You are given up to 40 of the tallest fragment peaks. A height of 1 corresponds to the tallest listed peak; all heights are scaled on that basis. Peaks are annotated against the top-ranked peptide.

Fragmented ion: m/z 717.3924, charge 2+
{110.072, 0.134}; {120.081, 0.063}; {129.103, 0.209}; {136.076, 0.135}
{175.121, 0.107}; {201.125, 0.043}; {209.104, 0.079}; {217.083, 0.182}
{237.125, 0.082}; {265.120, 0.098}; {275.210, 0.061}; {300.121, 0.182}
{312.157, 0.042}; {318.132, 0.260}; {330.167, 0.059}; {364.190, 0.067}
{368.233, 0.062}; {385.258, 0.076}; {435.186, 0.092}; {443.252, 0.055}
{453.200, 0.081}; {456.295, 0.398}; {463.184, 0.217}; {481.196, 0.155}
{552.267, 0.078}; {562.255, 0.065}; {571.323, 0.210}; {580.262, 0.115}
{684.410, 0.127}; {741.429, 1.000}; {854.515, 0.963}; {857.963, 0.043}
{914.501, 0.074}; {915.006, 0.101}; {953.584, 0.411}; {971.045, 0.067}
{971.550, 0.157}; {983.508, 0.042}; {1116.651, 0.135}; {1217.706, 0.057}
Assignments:
136.08 immonium Y
175.12 y1
217.08 b2
237.13 int TY-CO
265.12 int TY
300.12 b3-H2O
318.13 b3
364.19 int TYV
368.23 y3-NH3
385.26 y3
453.20 a4
456.30 y4
463.18 b4-H2O
481.20 b4
552.27 a5
562.26 b5-H2O
571.32 y5
580.26 b5
684.41 y6
741.43 y7
854.52 y8
953.58 y9
1116.65 y10
1217.71 y11
Top candidate: TDTYVLGIDAPLR (confidence 99%)
Mods: none
Elemental formula: C64H104N16O21
Precursor mass error: +9.8 ppm
Explained intensity: 80%
Bond coverage: 10 of 12
From protein: Phosphate propanoyltransferase (DEACI_0805, A0A8S0XCS4)
Residues: 97-109
Species: Acididesulfobacillus acetoxydans
Neutral mass: 1432.770 Da

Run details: The sample analysed here came from Acididesulfobacillus acetoxydans. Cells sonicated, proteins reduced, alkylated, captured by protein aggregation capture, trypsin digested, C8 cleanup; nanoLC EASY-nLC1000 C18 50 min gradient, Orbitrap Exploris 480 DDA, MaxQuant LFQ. The sample: strain: DSM 29876; material: cells; medium: anoxic basal medium with glycerol and yeast extract; time: mid-exponential phase; treatment: nitrate as electron acceptor (20 mM nitrate). Proteolytic enzyme: trypsin. Run on Orbitrap Exploris 480, fragmented with HCD.